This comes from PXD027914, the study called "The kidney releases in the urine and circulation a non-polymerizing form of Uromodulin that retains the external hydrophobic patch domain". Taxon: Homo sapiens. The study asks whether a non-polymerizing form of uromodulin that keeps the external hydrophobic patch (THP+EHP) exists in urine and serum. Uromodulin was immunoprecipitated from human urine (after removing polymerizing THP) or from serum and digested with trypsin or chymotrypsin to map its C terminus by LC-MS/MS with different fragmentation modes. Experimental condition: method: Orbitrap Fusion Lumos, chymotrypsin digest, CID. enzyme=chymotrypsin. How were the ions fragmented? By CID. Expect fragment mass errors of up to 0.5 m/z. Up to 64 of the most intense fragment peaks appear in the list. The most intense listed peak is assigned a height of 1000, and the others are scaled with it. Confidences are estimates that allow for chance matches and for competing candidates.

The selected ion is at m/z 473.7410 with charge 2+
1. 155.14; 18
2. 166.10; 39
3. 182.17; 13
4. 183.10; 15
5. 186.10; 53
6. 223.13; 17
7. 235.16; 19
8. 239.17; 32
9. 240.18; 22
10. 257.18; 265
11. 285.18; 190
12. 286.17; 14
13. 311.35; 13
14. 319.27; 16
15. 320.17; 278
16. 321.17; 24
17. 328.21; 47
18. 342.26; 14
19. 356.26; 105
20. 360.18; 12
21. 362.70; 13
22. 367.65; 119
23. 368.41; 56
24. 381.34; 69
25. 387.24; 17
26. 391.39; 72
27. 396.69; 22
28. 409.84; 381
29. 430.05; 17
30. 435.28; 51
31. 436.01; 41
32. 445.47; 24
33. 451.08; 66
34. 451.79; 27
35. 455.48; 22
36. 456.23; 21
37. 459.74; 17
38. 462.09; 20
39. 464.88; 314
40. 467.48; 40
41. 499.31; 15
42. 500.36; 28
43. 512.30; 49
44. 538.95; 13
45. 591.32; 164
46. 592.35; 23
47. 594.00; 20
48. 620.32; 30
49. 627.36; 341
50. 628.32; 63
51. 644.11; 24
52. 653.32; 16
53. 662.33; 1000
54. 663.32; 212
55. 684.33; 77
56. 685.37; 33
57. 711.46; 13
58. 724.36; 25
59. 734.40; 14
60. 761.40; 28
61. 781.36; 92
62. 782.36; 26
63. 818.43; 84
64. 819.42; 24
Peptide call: GAGVARDPGF (prob. 99%)
Mods: none | Molecular formula: C41H63N13O13 | Monoisotopic mass: 945.4668 Da | Precursor mass error: +0.7 ppm | Bond coverage: 8 of 9 | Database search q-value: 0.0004 | From protein: N-acetylmuramoyl-L-alanine amidase (PGLYRP2, Q96PD5) | Taxon: Homo sapiens | Residues the ladder does not order: G1-A2
Peak annotations: 166.10 -> y1 | 223.13 -> y2 | 320.17 -> y3 | 435.28 -> y4 | 591.32 -> y5 | 662.33 -> y6 | 761.40 -> y7 | 381.34 -> y7²⁺ | 818.43 -> y8 | 409.84 -> y8²⁺ | 186.10 -> b3 | 285.18 -> b4 | 356.26 -> b5 | 512.30 -> b6 | 627.36 -> b7 | 724.36 -> b8 | 781.36 -> b9 | 257.18 -> a4 | 328.21 -> a5 | 464.88 -> parent-H2O²⁺ | 592.35 -> y5 13C | 628.32 -> b7 13C | 663.32 -> y6 13C | 782.36 -> b9 13C | 819.42 -> y8 13C